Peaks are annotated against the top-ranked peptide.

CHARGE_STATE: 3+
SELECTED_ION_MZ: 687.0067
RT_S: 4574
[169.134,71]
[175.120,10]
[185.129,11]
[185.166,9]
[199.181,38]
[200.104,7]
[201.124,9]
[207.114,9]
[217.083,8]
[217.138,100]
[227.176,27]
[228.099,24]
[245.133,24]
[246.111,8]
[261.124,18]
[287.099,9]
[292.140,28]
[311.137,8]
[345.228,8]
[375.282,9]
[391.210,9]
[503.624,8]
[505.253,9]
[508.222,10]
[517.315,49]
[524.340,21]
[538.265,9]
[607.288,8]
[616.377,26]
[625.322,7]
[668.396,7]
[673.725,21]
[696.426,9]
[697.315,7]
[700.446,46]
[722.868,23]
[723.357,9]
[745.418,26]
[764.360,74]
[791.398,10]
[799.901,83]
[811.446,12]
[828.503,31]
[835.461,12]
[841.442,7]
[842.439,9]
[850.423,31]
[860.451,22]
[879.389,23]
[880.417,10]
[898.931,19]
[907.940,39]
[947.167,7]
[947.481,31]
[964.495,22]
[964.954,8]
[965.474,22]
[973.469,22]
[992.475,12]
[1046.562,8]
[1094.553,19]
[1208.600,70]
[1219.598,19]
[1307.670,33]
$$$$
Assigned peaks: y1 at 175.120 | y3 at 345.228 | y5 at 517.315 | y6 at 616.377 | y7 at 745.418 | y8 at 860.451 | y9 at 947.481 | y10 at 1094.553 | y11 at 1208.600 | y12 at 1307.670 | y13(2+) at 722.868 | y15(2+) at 799.901 | y16(2+) at 850.423 | y17(2+) at 907.940 | y18(2+) at 973.469 | b2 at 245.133 | b9 at 965.474 | y8-18 at 842.439 | y15-17(2+) at 791.398 | y17-18(2+) at 898.931 | y18-17(2+) at 964.954 | a2 at 217.138 | int(VT) at 201.124 | int(DT) at 217.083 | int(PGH) at 292.140 | int(PGHV) at 391.210 | int(PGHVN) at 505.253
Best hit: IMDTPGHVNFSDEVTAGLR
Conf.: 99%
Competing matches: none found
Mods: none | Chemical formula: C88H139N25O30S | Calculated monoisotopic mass: 2057.9840 Da | Intensity explained: 53% | Backbone bonds with an ion: 15 of 18 | From protein: 116 kDa U5 small nuclear ribonucleoprotein component (EFTUD2, Q15029) | Order taken from the database: P5-G6, T15-A16, G17-L18

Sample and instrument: Origin (species): Homo sapiens. Fragmentation type: HCD.